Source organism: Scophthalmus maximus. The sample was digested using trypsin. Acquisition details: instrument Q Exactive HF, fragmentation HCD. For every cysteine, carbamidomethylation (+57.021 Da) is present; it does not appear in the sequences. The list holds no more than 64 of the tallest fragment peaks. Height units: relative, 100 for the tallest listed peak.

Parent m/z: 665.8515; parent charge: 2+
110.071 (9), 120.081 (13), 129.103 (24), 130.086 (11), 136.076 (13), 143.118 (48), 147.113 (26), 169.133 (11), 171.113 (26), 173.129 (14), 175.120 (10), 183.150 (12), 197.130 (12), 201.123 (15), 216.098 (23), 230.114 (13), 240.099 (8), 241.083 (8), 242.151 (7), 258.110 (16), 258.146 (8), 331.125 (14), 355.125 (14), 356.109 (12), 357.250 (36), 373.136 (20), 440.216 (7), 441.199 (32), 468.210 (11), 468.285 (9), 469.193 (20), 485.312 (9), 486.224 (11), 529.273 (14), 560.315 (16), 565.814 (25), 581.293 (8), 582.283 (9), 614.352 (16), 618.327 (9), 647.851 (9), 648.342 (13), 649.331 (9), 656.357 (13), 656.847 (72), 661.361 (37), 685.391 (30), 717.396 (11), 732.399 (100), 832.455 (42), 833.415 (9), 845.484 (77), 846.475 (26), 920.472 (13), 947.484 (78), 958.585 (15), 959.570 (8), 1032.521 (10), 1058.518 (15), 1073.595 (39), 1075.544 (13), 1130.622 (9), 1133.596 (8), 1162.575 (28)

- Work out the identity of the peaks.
  175.120 y_1 +R, 560.315 y_5, 661.361 y_6 +T, 732.399 y_7 +A, 845.484 y_8 +I, 1073.595 y_10 +DI, 258.110 b_2 +QE, 373.136 b_3 +D, 486.224 b_4 +I, 240.099 b_2-H2O, 241.083 b_2-NH3, 355.125 b_3-H2O, 356.109 b_3-NH3, 468.210 b_4-H2O, 469.193 b_4-NH3, 581.293 b_5-H2O, 582.283 b_5-NH3, 230.114 a_2, 656.847 precursor-H2O(2+)

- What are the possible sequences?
  QEDIIATANLSR [0.99]
Looks chimeric with: GLSQDFAEQPIK/2 at m/z 666.84, with 147.113 y_1, 171.113 b_2, 258.146 b_3, 357.250 y_3, 614.352 y_5, 685.391 y_6, 832.455 y_7, 947.484 y_8, 1075.544 y_9, 1162.575 y_10